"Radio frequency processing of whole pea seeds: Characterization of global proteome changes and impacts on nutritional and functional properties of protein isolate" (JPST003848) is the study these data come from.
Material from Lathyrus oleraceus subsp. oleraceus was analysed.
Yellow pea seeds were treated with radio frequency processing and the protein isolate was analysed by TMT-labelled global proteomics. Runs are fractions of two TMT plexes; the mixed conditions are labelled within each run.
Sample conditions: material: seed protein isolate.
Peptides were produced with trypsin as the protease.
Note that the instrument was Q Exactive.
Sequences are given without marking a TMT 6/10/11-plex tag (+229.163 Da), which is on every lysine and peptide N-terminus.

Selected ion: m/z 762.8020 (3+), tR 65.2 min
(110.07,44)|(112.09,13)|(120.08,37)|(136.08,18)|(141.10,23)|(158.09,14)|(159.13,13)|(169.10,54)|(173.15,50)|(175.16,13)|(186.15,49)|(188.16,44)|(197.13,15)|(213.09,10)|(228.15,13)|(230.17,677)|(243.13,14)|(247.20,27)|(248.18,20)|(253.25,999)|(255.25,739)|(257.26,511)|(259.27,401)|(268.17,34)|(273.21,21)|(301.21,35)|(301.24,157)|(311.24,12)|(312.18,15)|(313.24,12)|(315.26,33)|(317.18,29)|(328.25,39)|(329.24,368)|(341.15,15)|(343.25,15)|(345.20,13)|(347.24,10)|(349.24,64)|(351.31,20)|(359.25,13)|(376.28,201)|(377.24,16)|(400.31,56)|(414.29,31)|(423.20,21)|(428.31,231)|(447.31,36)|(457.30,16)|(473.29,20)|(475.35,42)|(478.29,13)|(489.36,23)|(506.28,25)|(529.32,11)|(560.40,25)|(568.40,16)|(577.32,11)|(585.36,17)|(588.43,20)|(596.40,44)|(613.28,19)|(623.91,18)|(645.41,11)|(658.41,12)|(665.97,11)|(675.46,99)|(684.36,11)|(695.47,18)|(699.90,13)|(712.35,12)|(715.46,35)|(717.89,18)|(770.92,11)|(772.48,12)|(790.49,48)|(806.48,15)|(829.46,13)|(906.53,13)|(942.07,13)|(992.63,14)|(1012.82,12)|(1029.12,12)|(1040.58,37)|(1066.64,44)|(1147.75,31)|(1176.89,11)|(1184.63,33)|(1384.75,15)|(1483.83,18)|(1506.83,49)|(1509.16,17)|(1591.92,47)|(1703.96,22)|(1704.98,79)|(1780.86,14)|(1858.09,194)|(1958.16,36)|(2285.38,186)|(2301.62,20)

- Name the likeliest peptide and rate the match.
  1. VVPAVSEEVKDSLVK - confident

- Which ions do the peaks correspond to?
  230.17 tag ion, 268.17 int VPA, 301.24 a1, 329.24 b1, 359.25 y1-NH3, 376.28 y1, 400.31 a2, 428.31 b2, 475.35 y2, 568.40 a4, 588.43 y3, 596.40 b4, 613.28 int PAVSEE, 623.91 y7^2, 675.46 y4, 695.47 b5, 772.48 y5-H2O, 790.49 y5, 806.48 b11^2, 906.53 b13^2, 1040.58 b8, 1147.75 y6, 1591.92 y10, 1958.16 y14

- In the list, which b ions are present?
  b1, b2, b4, b5, b8, b11 and b13.

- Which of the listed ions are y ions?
  y1, y2, y3, y4, y5, y6, y7, y10 and y14.